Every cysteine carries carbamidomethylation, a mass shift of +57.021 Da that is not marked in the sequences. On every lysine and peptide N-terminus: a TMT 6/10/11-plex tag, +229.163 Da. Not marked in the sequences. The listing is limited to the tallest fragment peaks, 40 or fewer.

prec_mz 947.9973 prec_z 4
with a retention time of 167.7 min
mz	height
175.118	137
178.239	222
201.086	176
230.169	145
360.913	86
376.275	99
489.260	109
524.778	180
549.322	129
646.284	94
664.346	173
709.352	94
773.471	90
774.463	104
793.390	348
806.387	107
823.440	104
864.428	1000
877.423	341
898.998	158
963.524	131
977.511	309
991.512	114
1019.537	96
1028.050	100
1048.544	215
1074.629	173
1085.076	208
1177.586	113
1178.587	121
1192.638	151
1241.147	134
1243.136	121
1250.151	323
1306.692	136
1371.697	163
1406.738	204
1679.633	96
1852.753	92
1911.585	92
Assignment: TAFDEAIAELDTLNEESYKDSTLIMQLLR as its M+1 isotope (prob. 55%); TAFDEAIAELDTLN[Deamidated]EESYKDSTLIMQLLR (prob. 30%)
Deamidation and a 13C precursor both add about 1 Da.
Protein: 14-3-3 domain-containing protein (YWHAB, A0ABI7YDN1) | Species: Felis catus
Fragment assignments, taking the likeliest candidate:
864.428: b6
793.390: b5
977.511: b7
1048.544: b8
1085.076: y16 2+
201.086: internal EA
664.346: b4
1074.629: y9
898.998: y13 2+
230.169: cleaved tag
175.118: y1
1241.147: y19-NH3 2+
963.524: y14 2+
549.322: b3
1178.587: b9 iso1
1177.586: b9
1028.050: y15 2+
1019.537: y15-NH3 2+
773.471: y6

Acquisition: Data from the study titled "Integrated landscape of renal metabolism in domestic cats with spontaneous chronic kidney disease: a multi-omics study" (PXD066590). The specimen is from Felis catus. Digested with trypsin. Run on Orbitrap Fusion Lumos.